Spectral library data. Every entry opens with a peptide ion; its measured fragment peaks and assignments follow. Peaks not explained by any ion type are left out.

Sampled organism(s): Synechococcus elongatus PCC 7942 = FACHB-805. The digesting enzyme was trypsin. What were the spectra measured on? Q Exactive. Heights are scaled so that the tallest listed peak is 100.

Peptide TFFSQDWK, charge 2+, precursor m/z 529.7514
101.0713 (24) = immonium Q
120.0809 (59) = immonium F
129.1023 (10) = y1-H2O
130.0864 (4) = y1-NH3
147.1128 (8) = y1
159.0916 (8) = immonium W
207.1127 (3) = int FS-CO
216.0978 (5) = int SQ
221.1283 (100) = a2
235.1077 (2) = int FS
244.0927 (6) = int QD
249.1232 (11) = b2
274.1177 (2) = int DW-CO
302.1133 (2) = int DW
316.1655 (4) = y2-NH3
331.1245 (11) = int SQD
333.1919 (26) = y2
448.2192 (7) = y3
478.1933 (8) = int FSQD
559.2510 (2) = y4-NH3
576.2777 (2) = y4
663.3093 (12) = y5
792.3611 (2) = y6-H2O
810.3768 (16) = y6
957.4412 (2) = y7
Est. probability: 99%

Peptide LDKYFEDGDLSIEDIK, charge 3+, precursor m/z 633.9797
102.0554 (8) = immonium E
120.0809 (100) = immonium F
129.1023 (35) = y1-H2O
130.0863 (11) = y1-NH3
136.0757 (16) = immonium Y
147.1127 (19) = y1
201.1233 (31) = a2
229.1186 (7) = b2
260.1966 (27) = y2
288.0827 (4) = int DGD
357.2129 (3) = b3
358.1606 (9) = int IED
375.2238 (7) = y3
407.1919 (3) = int DKY
445.1927 (12) = int SIED
486.2555 (4) = y4-H2O
502.2645 (4) = b4-H2O
504.2648 (13) = y4
520.2762 (9) = b4
617.3498 (10) = y5
667.3416 (4) = b5
704.3821 (29) = y6
817.4651 (6) = y7
1083.4628 (8) = b9
Est. probability: 99%

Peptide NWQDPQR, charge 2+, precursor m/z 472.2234
101.0713 (22) = immonium Q
112.0871 (6) = immonium R-NH3
158.0920 (7) = y1-NH3
159.0915 (32) = immonium W
175.1189 (37) = y1
273.1342 (36) = a2
284.1027 (5) = b2-NH3
301.1290 (5) = b2
382.2184 (3) = y3-H2O
383.2039 (12) = y3-NH3
400.2299 (100) = y3
515.2574 (11) = y4
626.2878 (10) = y5-NH3
643.3160 (26) = y5
Est. probability: 95%